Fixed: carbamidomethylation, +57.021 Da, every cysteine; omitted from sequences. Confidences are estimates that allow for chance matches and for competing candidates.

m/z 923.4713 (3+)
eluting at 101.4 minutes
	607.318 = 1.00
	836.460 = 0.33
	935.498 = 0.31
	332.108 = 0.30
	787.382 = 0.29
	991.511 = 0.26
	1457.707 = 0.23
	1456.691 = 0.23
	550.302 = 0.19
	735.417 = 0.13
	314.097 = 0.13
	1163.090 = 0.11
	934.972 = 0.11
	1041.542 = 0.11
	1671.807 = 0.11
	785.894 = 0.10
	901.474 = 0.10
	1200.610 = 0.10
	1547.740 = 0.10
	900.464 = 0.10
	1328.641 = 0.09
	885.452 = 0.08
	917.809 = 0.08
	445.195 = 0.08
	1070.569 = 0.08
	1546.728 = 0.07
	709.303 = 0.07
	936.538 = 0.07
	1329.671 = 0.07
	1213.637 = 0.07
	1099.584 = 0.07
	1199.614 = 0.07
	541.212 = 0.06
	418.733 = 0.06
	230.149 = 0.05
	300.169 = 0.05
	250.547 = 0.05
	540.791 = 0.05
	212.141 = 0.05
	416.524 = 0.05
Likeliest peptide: DSEIDKVIGLEIGADDYVTKPFSTR 99%
PTMs: none
Precursor mass error: +0.2 ppm
Backbone bonds with an ion: 11 of 24
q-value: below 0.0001
Measured neutral mass: 2767.392 Da
Stretches of unproven order: D1-E3, D5-V7, G9-L10, G13-A14, D15-V18, P21-R25
Labelled peaks: y5 = 607.318 | y6 = 735.417 | y7 = 836.460 | y7++ = 418.733 | y11 = 1328.641 | y13 = 1456.691 | y17++ = 934.972 | y18++ = 991.511 | b3 = 332.108 | b4 = 445.195 | b7 = 787.382 | b8 = 900.464 | b10 = 1070.569 | b11 = 1199.614 | y9-H2O++ = 540.791 | b3-H2O = 314.097 | internal TK-H2O = 212.141 | internal TK = 230.149 | b8 isotope = 901.474 | b11 isotope = 1200.610 | y13 isotope = 1457.707

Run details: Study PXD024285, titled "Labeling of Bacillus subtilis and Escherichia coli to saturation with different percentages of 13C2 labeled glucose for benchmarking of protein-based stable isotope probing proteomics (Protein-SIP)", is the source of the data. The study covers Escherichia coli and Bacillus subtilis subsp. subtilis 6051-HGW. Protein cleavage by trypsin. Fragment spectra were generated by HCD and measured on Q Exactive Plus.